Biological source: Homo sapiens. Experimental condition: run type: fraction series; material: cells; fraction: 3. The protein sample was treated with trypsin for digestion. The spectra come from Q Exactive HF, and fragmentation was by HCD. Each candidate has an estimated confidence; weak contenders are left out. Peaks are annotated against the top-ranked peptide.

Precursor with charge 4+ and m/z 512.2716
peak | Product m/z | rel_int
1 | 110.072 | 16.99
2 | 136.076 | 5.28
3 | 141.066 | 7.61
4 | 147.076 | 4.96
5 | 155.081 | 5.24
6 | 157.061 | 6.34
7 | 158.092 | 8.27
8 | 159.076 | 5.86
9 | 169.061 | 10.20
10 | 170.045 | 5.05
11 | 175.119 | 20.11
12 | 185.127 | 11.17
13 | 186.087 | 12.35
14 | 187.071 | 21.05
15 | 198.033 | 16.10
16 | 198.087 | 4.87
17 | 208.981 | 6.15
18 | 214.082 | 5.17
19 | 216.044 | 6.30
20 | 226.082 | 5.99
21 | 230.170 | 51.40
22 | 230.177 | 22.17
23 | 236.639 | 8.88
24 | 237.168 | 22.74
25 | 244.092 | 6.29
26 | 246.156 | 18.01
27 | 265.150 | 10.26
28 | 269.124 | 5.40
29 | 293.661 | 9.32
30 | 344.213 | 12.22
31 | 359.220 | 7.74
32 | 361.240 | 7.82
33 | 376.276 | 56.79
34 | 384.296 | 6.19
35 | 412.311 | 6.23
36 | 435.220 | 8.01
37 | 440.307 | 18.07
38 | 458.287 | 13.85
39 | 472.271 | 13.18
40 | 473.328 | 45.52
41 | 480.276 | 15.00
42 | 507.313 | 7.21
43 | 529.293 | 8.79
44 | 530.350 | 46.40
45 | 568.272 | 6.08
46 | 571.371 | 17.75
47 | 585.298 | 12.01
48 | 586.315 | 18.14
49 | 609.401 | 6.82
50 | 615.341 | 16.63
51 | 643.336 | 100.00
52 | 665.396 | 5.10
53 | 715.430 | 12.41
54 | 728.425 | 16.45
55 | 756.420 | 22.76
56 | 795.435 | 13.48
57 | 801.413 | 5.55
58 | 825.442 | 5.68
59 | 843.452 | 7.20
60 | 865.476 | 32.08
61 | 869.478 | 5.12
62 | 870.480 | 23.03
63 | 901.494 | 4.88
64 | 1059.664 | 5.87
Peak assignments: 376.28 -> y1 +K(tmt), 473.33 -> y2 +P, 237.17 -> y2^2, 530.35 -> y3 +G, 715.43 -> y5 +GQ, 901.49 -> y7 +GE, 344.21 -> b1 +(tmt)-N, 472.27 -> b2 +Q, 529.29 -> b3 +G, 586.32 -> b4 +G, 643.34 -> b5 +G, 756.42 -> b6 +L, 843.45 -> b7 +S, 825.44 -> b7-H2O, 615.34 -> a5, 728.43 -> a6, 186.09 -> internal GAG, 226.08 -> internal GEG-H2O, 244.09 -> internal GEG, 230.17 -> intact tag
Possible identities:
  (tmt)-NQGGGLSSSGAGEGQGPK(tmt) (almost certain)
Modified residues: a TMT 6/10/11-plex tag on the N-terminus and a TMT 6/10/11-plex tag on K18
Theoretical neutral mass: 2045.0543 Da
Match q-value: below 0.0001
Source protein: Bifunctional glutamate/proline--tRNA ligase (EPRS1, P07814)
Position in protein: 992-1009
Order taken from the database: S8-A11, G12-E13, G14-Q15